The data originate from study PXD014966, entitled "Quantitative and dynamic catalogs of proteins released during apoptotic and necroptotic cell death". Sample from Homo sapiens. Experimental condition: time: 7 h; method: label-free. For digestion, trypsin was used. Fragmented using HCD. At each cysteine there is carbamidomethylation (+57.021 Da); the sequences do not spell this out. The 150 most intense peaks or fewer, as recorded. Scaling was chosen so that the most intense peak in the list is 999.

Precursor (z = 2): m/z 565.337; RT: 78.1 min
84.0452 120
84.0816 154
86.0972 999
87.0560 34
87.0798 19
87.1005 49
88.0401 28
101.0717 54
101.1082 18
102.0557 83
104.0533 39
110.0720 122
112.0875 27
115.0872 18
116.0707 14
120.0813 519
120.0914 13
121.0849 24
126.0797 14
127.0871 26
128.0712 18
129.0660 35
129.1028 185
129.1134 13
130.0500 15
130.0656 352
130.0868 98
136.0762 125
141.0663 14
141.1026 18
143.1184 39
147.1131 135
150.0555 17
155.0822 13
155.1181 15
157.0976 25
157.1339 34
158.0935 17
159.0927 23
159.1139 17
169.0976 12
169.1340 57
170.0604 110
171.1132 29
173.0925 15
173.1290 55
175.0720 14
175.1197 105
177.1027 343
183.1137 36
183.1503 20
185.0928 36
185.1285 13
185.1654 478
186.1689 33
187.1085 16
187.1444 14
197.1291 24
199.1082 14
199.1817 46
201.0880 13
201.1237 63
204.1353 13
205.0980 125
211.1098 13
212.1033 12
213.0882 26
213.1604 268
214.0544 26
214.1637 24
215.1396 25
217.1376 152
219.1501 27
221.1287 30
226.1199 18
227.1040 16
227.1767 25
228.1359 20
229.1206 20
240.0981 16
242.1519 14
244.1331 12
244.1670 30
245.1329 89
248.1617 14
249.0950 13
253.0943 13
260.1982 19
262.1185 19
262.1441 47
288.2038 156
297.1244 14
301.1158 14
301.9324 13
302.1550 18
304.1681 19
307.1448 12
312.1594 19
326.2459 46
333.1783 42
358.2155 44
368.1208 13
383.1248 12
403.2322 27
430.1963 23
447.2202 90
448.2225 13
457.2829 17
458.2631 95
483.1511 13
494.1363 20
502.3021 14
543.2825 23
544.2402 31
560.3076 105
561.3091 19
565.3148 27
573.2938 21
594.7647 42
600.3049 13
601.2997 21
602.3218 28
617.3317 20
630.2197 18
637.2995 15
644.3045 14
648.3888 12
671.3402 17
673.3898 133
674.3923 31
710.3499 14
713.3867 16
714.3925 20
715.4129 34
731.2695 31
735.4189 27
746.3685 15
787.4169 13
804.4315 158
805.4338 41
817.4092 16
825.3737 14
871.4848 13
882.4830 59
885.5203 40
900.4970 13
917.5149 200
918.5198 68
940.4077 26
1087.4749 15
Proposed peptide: VIIMILNGEK
Estimated confidence: 99%
Alternative assignments: n/a
PTMs: none; Calculated mass: 1128.6577 Da; Matched intensity: 45%; Backbone bonds with an ion: 7 of 9; Taxon: Homo sapiens; Measured neutral mass: 1128.659 Da; Order not shown by the fragments: V1-I2, G8-E9
Annotation: 84.05 (imm E-H2O); 84.08 (imm K-NH3); 86.10 (imm L/I); 87.06 (imm N); 87.10 (imm L/I iso1); 101.11 (imm K); 102.06 (imm E); 104.05 (imm M); 129.10 (y1-H2O); 130.09 (y1-NH3); 147.11 (y1); 185.17 (a2); 186.17 (a2 iso1); 213.16 (b2); 214.16 (b2 iso1); 301.12 (int. NGE); 326.25 (b3); 333.18 (y3); 358.22 (int. IIM); 430.20 (y4-NH3); 447.22 (y4); 448.22 (y4 iso1); 457.28 (b4); 543.28 (y5-NH3); 560.31 (y5); 561.31 (y5 iso1); 673.39 (y6); 674.39 (y6 iso1); 804.43 (y7); 805.43 (y7 iso1); 900.50 (y8-NH3); 917.51 (y8); 918.52 (y8 iso1)